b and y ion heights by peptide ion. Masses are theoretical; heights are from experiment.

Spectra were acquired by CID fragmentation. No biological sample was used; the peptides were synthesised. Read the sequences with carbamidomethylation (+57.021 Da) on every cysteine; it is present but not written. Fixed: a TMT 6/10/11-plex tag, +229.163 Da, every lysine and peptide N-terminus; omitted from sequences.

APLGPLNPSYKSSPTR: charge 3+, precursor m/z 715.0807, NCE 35
[230.6293,14][y(4)^2] [274.1454,1][y(5)^2] [301.2073,16][b(1)] [373.2194,2][y(3)] [398.2601,1][b(2)]
[452.7743,1][y(6)^2] [460.2514,2][y(4)] [511.3441,6][b(3)] [534.3060,2][y(7)^2] [547.2834,4][y(5)]
[568.3656,17][b(4)] [577.8220,2][y(8)^2] [626.3484,15][y(9)^2] [665.4184,2][b(5)] [683.3698,24][y(10)^2]
[739.9119,1][y(11)^2] [778.5024,6][b(6)] [788.4382,13][y(12)^2] [798.9793,9][b(11)^2] [816.9490,22][y(13)^2]
[842.4954,4][b(12)^2] [873.4910,6][y(14)^2] [886.0114,5][b(13)^2] [892.5453,12][b(7)] [904.5413,3][y(6)]
[922.0174,100][y(15)^2] [985.0616,10][b(15)^2] [1067.6046,2][y(7)] [1154.6367,1][y(8)] [1251.6895,12][y(9)]
[1365.7324,3][y(10)]

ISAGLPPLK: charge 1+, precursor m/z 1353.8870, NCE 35
[430.2863,1][b(2)] [489.3598,2][y(2)] [501.3234,2][b(3)] [558.3448,11][b(4)] [586.4125,8][y(3)]
[671.4290,24][b(5)] [683.4653,100][y(4)] [768.4817,4][b(6)] [796.5494,4][y(5)] [853.5709,7][y(6)]
[924.6080,5][y(7)] [978.6185,7][b(8)] [1011.6400,16][y(8)]

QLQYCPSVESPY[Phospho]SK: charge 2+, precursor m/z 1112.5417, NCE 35
[358.2288,11][b(1)] [376.2757,15][y(1)] [463.3078,5][y(2)] [471.3128,16][b(2)] [559.7703,1][y(7)^2]
[599.3714,41][b(3)] [651.8126,1][y(9)^2] [706.3374,5][y(3)] [731.8279,2][y(10)^2] [762.4348,49][b(4)]
[803.3902,47][y(4)] [877.3889,3][y(12)^2] [890.4222,57][y(5)] [922.4654,100][b(5)] [933.9310,3][y(13)^2]
[1019.4648,10][y(6)] [1118.5332,3][y(7)] [1205.5653,44][y(8)] [1302.6180,61][y(9)] [1334.6613,50][b(9)]
[1421.6932,27][b(10)] [1462.6487,6][y(10)] [1518.7460,1][b(11)] [1625.7120,19][y(11)] [1761.7756,2][b(12)]
[1848.8077,6][b(13)] [1866.8546,12][y(13)]

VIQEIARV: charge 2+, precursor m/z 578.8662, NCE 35
[274.1874,2][y(2)] [329.2386,37][b(1)] [345.2245,4][y(3)] [414.7505,4][y(7)^2] [442.3227,26][b(2)]
[458.3085,57][y(4)] [520.3267,95][b(7)^2] [587.3511,7][y(5)] [699.4238,100][b(4)] [715.4097,22][y(6)]
[812.5079,40][b(5)] [828.4938,69][y(7)] [883.5450,29][b(6)]

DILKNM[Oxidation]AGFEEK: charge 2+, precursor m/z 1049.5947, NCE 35
[345.1971,5][b(1)] [376.2757,14][y(1)] [458.2812,5][b(2)] [505.3183,18][y(2)] [571.3653,8][b(3)]
[634.3609,9][y(3)] [764.4157,6][y(9)^2] [781.4293,7][y(4)] [797.4392,2][b(10)^2] [820.9578,5][y(10)^2]
[838.4508,17][y(5)] [861.9604,8][b(11)^2] [877.4998,100][y(11)^2] [909.4879,14][y(6)] [928.6232,19][b(4)]
[1042.6661,5][b(5)] [1056.5233,2][y(7)] [1170.5663,12][y(8)] [1189.7015,6][b(6)] [1260.7386,7][b(7)]
[1317.7601,1][b(8)] [1464.8285,7][b(9)] [1527.8241,8][y(9)] [1593.8711,13][b(10)] [1640.9082,5][y(10)]
[1722.9137,14][b(11)] [1753.9923,6][y(11)]

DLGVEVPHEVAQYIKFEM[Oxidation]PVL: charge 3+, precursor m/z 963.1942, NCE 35
[328.2231,9][y(3)] [345.1971,9][b(1)] [458.2812,4][b(2)] [475.2585,9][y(4)] [538.8005,9][b(8)^2]
[603.3218,30][b(9)^2] [604.3011,9][y(5)] [611.3594,2][y(8)^2] [614.3711,7][b(4)] [652.8560,30][b(10)^2]
[688.3746,24][b(11)^2] [743.4137,20][b(5)] [751.3695,9][y(6)] [752.4039,43][b(12)^2] [756.9203,4][y(10)^2]
[792.4388,4][y(11)^2] [833.9355,72][b(13)^2] [842.4821,43][b(6)] [890.4776,41][b(14)^2] [906.4944,7][y(13)^2]
[939.5349,4][b(7)] [1023.5502,11][y(15)^2] [1069.1066,70][b(15)^2] [1073.0845,4][y(16)^2] [1076.5938,4][b(8)]
[1108.6274,24][y(7)] [1142.6407,28][b(16)^2] [1205.6364,2][b(9)] [1207.1620,74][b(17)^2] [1215.6506,2][y(19)^2]
[1221.7114,15][y(8)] [1272.1927,9][y(20)^2] [1280.6797,100][b(18)^2] [1304.7048,2][b(10)] [1384.7748,11][y(9)]
[1512.8334,4][y(10)] [1583.8705,4][y(11)]

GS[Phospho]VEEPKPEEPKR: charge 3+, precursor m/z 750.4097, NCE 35
[287.1917,2][b(1)] [315.2184,5][y(3)^2] [379.7397,7][y(4)^2] [444.2610,4][y(5)^2] [454.1900,3][b(2)]
[492.7874,10][y(6)^2] [553.2584,1][b(3)] [629.4296,8][y(3)] [633.3308,4][b(7)^2] [671.4164,6][y(7)^2]
[682.3010,10][b(4)] [719.9427,100][y(8)^2] [758.4722,3][y(4)] [784.4641,16][y(9)^2] [810.8998,3][b(10)^2]
[811.3436,16][b(5)] [848.9854,8][y(10)^2] [898.5195,32][y(11)^2] [984.5676,5][y(6)] [1038.0551,3][b(12)^2]
[1265.6543,1][b(7)]

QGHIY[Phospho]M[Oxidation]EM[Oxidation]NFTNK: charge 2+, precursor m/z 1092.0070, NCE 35
[358.2288,40][b(1)] [376.2757,48][y(1)] [415.2502,34][b(2)] [490.3187,53][y(2)] [552.3091,90][b(3)]
[591.3663,62][y(3)] [592.7541,12][b(7)^2] [638.2992,8][y(8)^2] [665.3932,100][b(4)] [666.2718,20][b(8)^2]
[723.2932,3][b(9)^2] [738.4348,48][y(4)] [816.3560,3][y(10)^2] [847.3513,2][b(11)^2] [852.4777,48][y(5)]
[884.8855,2][y(11)^2] [904.3727,36][b(12)^2] [908.4229,59][b(5)] [913.3962,24][y(12)^2] [999.5131,56][y(6)]
[1055.4583,18][b(6)] [1128.5557,16][y(7)] [1184.5009,50][b(7)] [1275.5911,18][y(8)] [1331.5363,16][b(8)]
[1445.5792,14][b(9)] [1518.6207,38][y(9)] [1592.6476,19][b(10)] [1631.7048,18][y(10)] [1693.6953,3][b(11)]
[1768.7637,8][y(11)] [1807.7383,23][b(12)] [1825.7852,27][y(12)]

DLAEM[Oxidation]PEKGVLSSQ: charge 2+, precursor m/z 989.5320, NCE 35
[345.1971,31][b(1)] [458.2812,23][b(2)] [529.3184,38][b(3)] [658.3609,92][b(4)] [694.8784,15][b(8)^2]
[723.3892,15][b(9)^2] [772.9233,69][b(10)^2] [805.3963,38][b(5)] [829.4654,92][b(11)^2] [872.9814,23][b(12)^2]
[902.4491,8][b(6)] [916.4974,23][b(13)^2] [947.5723,31][y(7)] [1031.4917,15][b(7)] [1173.6677,100][y(9)]
[1320.7031,23][y(10)] [1449.7456,8][y(11)] [1520.7827,8][y(12)] [1633.8668,15][y(13)]

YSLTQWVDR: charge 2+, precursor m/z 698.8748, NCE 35
[290.1459,4][y(2)] [389.2143,3][y(3)] [393.2336,18][b(1)] [402.7036,1][y(6)^2] [480.2656,13][b(2)]
[575.2936,13][y(4)] [593.3496,19][b(3)] [804.3999,29][y(6)] [822.4559,50][b(5)] [917.4839,14][y(7)]
[1004.5160,52][y(8)] [1008.5352,26][b(6)] [1107.6036,23][b(7)] [1222.6306,100][b(8)]

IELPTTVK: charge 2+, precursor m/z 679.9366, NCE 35
[343.2543,14][b(1)] [376.2757,22][y(1)] [444.2918,6][y(6)^2] [472.2969,64][b(2)] [475.3441,8][y(2)]
[576.3918,6][y(3)] [585.3809,61][b(3)] [774.4922,100][y(5)] [783.4814,3][b(5)] [884.5291,5][b(6)]
[887.5764,28][y(6)] [983.5975,8][b(7)] [1016.6190,28][y(7)]

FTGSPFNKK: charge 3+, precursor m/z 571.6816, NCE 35
[188.6415,3][y(1)^2] [367.2704,7][y(2)^2] [376.2757,19][y(1)] [377.2386,22][b(1)] [424.2919,13][y(3)^2]
[478.2863,11][b(2)] [497.8261,2][y(4)^2] [535.3077,7][b(3)] [546.3525,42][y(5)^2] [589.8685,12][y(6)^2]
[618.3793,39][y(7)^2] [622.3398,24][b(4)] [669.3845,100][b(8)^2] [733.5336,11][y(2)] [847.5765,5][y(3)]
[866.4610,5][b(6)] [980.5039,4][b(7)] [994.6450,3][y(4)] [1091.6978,5][y(5)] [1178.7297,3][y(6)]

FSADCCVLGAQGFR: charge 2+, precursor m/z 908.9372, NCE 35
[377.2386,14][b(1)] [379.2088,3][y(3)] [464.2707,12][b(2)] [507.2674,8][y(4)] [535.3077,11][b(3)]
[578.3045,7][y(5)] [635.3260,22][y(6)] [650.3347,92][b(4)] [748.4100,23][y(7)] [810.3654,5][b(5)]
[847.4785,8][y(8)] [970.3960,13][b(6)] [1007.5091,8][y(9)] [1069.4645,23][b(7)] [1167.5398,100][y(10)]
[1182.5485,24][b(8)] [1239.5699,10][b(9)] [1282.5667,18][y(11)] [1310.6071,12][b(10)] [1353.6038,12][y(12)]
[1438.6656,8][b(11)] [1440.6359,34][y(13)] [1495.6871,3][b(12)] [1642.7555,8][b(13)]